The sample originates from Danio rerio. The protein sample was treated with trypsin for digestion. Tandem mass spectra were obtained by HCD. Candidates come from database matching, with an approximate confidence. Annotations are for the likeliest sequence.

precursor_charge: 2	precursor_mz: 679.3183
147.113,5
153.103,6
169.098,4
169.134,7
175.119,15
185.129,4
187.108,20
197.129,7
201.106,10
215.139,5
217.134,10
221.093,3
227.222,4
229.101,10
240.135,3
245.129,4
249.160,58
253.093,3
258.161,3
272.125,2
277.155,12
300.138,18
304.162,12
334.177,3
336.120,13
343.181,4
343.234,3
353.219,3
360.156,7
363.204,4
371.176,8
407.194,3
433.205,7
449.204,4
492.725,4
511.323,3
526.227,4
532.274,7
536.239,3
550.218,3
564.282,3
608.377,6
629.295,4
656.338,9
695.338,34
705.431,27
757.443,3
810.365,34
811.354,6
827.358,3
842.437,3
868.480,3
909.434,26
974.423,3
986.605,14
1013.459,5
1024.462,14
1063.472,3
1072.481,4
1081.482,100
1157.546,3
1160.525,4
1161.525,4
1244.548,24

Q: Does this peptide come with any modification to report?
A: None to report.

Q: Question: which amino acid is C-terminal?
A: Arginine [R].

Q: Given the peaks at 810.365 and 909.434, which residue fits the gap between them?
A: The spacing of 99.069 matches valine (V), whose residue mass is 99.068.

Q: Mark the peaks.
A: {"y1 +R": 175.119, "y2 +E": 304.162, "y3 +E": 433.205, "y4 +V": 532.274, "y5 +Y": 695.338, "y6 +D": 810.365, "y7 +V": 909.434, "y8 +D": 1024.462, "y9 +G": 1081.482, "y10 +Y": 1244.548, "b2 +LY": 277.155, "b3 +G": 334.177, "b4 +D": 449.204, "y9-H2O": 1063.472, "a2": 249.160, "int. YG": 221.093, "int. GDV": 272.125, "int. YGD": 336.120}

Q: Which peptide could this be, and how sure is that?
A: LYGDVDYVEER
Conf.: confident

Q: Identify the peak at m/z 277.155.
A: The signal at m/z 277.155 is annotated b2: the first 2 residues (LY), charge 1+.

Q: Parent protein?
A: CTP synthase 1 (ctps1, Q6PEI7), residues 467 to 477; number of other genes with the same peptide: 1.

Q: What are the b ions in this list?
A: b2, b3 and b4.

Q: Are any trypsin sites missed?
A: No, none.